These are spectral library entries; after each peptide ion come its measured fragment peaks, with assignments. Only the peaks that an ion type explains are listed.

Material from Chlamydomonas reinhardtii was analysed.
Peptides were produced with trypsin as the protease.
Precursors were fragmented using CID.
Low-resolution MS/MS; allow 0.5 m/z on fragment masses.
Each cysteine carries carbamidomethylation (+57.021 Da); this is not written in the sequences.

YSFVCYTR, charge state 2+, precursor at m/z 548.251
251.25,60 [b(2)]
380.22,91 [b(3)-H2O]
398.31,62 [b(3)]
423.39,166 [y(6) 2+]
439.38,79 [y(3)]
469.27,102 [a(4)]
497.30,123 [b(4)]
538.83,1000 [precursor-H2O 2+]
599.22,345 [y(4)]
600.26,98 [y(4) isotope]
698.37,218 [y(5)]
699.33,122 [y(5) isotope]
845.35,282 [y(6)]
846.38,106 [y(6) isotope]
932.43,54 [y(7)]
How sure: 99%